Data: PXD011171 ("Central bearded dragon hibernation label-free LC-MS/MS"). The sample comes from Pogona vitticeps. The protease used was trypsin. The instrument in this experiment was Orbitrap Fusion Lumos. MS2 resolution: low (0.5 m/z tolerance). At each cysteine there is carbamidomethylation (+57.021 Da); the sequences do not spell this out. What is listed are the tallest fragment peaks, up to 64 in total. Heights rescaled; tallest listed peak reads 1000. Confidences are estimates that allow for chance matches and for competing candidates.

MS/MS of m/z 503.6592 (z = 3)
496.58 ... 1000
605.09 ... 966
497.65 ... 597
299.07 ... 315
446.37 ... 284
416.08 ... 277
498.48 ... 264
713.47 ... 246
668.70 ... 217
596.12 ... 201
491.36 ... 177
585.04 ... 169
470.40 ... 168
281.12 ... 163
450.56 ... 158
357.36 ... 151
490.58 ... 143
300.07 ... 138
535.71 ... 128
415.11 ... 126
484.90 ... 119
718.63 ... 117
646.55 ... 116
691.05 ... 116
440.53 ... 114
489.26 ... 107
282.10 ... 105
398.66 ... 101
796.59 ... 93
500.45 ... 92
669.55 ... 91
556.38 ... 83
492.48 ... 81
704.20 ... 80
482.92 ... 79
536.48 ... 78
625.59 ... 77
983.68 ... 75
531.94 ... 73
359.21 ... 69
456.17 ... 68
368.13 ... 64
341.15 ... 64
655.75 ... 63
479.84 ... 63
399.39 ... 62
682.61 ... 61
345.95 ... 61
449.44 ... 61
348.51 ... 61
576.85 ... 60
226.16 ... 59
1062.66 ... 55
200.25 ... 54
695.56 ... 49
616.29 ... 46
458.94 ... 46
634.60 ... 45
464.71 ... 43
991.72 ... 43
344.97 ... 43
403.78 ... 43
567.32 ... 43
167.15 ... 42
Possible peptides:
#1 KPPPPVPKKPAKPK, probability 35%
Precursor neutral mass: 1507.956 Da
Interpreted peaks:
ion	m/z
b7(2+)	357.36
y7(2+)	398.66
a5	489.26
y9(2+)	496.58
b6	616.29
y13(2+)	691.05
b7	713.47
y7	796.59